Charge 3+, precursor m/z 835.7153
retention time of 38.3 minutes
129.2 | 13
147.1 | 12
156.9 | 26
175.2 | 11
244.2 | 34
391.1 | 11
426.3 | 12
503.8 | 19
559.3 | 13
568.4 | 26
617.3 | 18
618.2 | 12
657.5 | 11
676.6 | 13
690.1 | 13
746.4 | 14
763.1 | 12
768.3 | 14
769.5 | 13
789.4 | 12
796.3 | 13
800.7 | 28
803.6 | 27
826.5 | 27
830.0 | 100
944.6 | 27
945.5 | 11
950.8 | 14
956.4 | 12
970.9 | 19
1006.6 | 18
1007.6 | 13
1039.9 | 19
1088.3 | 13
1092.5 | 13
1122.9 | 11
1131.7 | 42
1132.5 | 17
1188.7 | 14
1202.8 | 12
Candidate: RFPTDYASTSEDEFGSNRNSPK (0.90)
Elemental formula: C106H157N31O40 | Theoretical neutral mass: 2504.1204 Da | Mass error: +1.5 ppm | Share of listed intensity explained: 45% | Cleavages seen: 8 of 21 | Protein's organism: Mus musculus | Observed mass: 2504.124 Da | Residues the ladder does not order: R1-D5, S8-D12, F14-N19
Fragment assignments:
129.2 | 13 "a1 or y1-H2O"
147.1 | 12 "y1"
156.9 | 26 "unknown"
175.2 | 11 "unknown"
244.2 | 34 "y2"
391.1 | 11 "b6^2"
426.3 | 12 "b7^2"
503.8 | 19 "y9^2"
559.3 | 13 "unknown"
568.4 | 26 "y10^2"
617.3 | 18 "b5"
618.2 | 12 "unknown"
657.5 | 11 "unknown"
676.6 | 13 "unknown"
690.1 | 13 "unknown"
746.4 | 14 "unknown"
763.1 | 12 "unknown"
768.3 | 14 "unknown"
769.5 | 13 "unknown"
789.4 | 12 "unknown"
796.3 | 13 "unknown"
800.7 | 28 "unknown"
803.6 | 27 "unknown"
826.5 | 27 "unknown"
830.0 | 100 "parent-H2O^3"
944.6 | 27 "unknown"
945.5 | 11 "unknown"
950.8 | 14 "unknown"
956.4 | 12 "unknown"
970.9 | 19 "unknown"
1006.6 | 18 "y9"
1007.6 | 13 "y9 iso1"
1039.9 | 19 "unknown"
1088.3 | 13 "b19^2"
1092.5 | 13 "y20-H2O^2"
1122.9 | 11 "unknown"
1131.7 | 42 "b20^2"
1132.5 | 17 "unknown"
1188.7 | 14 "unknown"
1202.8 | 12 "unknown"

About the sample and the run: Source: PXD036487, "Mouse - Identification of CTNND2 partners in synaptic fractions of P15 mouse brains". Sample from Mus musculus. Sample conditions: strain: Swiss; material: brain synaptic membrane fraction; time: postnatal day 15. The peptides come from proteins digested with trypsin. The mass spectrometer used was Orbitrap Fusion, with HCD as the fragmentation method. Fragment m/z values are accurate only to about 0.5.